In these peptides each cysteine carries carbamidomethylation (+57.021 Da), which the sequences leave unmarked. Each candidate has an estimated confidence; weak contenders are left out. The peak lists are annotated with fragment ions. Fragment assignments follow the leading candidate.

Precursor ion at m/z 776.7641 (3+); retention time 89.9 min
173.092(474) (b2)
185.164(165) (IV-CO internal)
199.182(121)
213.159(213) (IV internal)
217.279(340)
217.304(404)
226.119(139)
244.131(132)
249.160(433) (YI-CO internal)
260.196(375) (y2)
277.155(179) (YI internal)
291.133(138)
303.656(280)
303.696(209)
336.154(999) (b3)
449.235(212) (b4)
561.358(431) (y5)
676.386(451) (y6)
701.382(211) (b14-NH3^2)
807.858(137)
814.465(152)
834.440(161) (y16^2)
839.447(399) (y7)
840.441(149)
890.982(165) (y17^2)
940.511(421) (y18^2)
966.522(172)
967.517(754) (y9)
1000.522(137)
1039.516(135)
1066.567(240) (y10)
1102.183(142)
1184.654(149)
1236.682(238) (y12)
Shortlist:
* TAYIVITSDKGLVGAYN(+0.98)STILK: secure
PTMs: deamidation on N17 | Formula: C106H174N24O34 | Calculated mass: 2327.2624 Da | Precursor error: +3.5 ppm | Bond coverage: 12 of 21 | Protein match: ATP synthase gamma chain (atpG, P95788) | Location: 79-100 | Observed mass: 2327.270 Da

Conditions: The specimen is from Streptococcus mutans serotype C. Conditions of this sample: material: cytoplasmic membrane; medium: Terleckyj defined medium; genotype: wild type. Digest: trypsin. The data come from Q Exactive HF.